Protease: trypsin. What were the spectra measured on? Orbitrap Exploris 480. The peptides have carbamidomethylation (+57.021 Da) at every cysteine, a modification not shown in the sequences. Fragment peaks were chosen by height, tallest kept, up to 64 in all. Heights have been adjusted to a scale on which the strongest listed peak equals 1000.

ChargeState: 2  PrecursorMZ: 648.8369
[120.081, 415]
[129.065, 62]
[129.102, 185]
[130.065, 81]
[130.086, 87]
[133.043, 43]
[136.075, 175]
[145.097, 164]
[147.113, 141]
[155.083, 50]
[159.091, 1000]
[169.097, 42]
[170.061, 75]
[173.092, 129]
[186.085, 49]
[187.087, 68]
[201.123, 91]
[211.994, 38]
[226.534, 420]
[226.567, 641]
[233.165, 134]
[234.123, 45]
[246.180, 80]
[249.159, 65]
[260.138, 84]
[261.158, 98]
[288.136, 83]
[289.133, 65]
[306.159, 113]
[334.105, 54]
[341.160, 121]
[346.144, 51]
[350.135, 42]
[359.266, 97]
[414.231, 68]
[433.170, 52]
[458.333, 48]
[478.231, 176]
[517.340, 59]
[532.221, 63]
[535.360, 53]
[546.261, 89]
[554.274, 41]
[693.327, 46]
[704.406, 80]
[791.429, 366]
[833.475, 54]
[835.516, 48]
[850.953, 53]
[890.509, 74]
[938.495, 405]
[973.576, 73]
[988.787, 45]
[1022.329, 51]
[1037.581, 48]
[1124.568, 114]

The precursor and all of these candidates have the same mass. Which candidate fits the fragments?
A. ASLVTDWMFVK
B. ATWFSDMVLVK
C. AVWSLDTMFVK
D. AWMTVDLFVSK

B, i.e. ATWFSDMVLVK. Matched b and y ions by option: 2 for A, 9 for B, 2 for C and 1 for D.

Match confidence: 0.99
Assignments:
159.091 W immonium
120.081 F immonium
938.495 y8
791.429 y7
129.102 y1-H2O
145.097 a2
147.113 y1
173.092 b2
341.160 b3-H2O
1124.568 y9
359.266 y3
130.086 y1-NH3
260.138 int TW-CO
288.136 int TW
246.180 y2
704.406 y6
334.105 int SDM
433.170 int SDMV
346.144 int DMV
155.083 b2-H2O
458.333 y4
350.135 int FSD
554.274 y9-NH3 2+